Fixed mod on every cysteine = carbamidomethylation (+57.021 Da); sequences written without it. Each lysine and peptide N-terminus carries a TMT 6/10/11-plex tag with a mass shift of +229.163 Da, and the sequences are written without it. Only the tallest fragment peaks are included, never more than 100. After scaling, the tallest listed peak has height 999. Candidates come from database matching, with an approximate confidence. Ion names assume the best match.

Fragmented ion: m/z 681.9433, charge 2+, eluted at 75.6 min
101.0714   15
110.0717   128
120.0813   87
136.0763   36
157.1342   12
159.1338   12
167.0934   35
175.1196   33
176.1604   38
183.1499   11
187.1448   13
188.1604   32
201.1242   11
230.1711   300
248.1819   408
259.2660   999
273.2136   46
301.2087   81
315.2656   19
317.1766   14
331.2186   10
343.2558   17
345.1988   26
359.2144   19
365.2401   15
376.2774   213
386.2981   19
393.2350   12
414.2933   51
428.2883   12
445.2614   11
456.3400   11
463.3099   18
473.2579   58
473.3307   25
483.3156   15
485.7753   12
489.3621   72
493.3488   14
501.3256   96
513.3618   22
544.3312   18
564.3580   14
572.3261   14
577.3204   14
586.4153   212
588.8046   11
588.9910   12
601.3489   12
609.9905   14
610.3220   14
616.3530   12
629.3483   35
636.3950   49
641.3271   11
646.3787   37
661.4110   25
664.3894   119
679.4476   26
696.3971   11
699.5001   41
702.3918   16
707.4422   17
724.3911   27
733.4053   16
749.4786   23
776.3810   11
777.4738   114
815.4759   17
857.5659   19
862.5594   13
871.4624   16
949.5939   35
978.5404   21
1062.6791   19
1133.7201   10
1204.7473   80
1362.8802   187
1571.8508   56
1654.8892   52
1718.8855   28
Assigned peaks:
230.1711  whole tag
376.2774  y1+
586.4153  y3+
1362.8802  p+
664.3894  b4+
777.4738  b5+
501.3256  b3+
301.2087  b1+
489.3621  y2+
414.2933  b2+
636.3950  a4+
273.2136  a1+
699.5001  y4+
646.3787  b4-H2O+
136.0763  imm(Y)
949.5939  y6+
473.3307  a3+
749.4786  a5+
386.2981  a2+
1062.6791  y7+
483.3156  b3-H2O+
862.5594  y5+
Call: ALSYLPLK (firm)
PTMs: only the fixed ones
Precursor mass error: +2.4 ppm
Explained intensity: 40%
Bond coverage: 7 of 7
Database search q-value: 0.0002
Measured neutral mass: 1361.872 Da
Order not fixed by the main ion series: none

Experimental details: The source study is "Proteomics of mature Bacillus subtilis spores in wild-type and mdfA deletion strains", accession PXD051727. The sample was taken from Bacillus subtilis PY79. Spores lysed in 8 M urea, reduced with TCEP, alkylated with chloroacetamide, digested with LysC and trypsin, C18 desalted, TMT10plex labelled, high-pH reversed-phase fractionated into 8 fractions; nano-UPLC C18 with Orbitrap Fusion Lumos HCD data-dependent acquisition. Sample conditions: strain: PY79; material: mature spores; extract: high pH reversed-phase peptide fraction; fraction: 7. Enzyme: trypsin.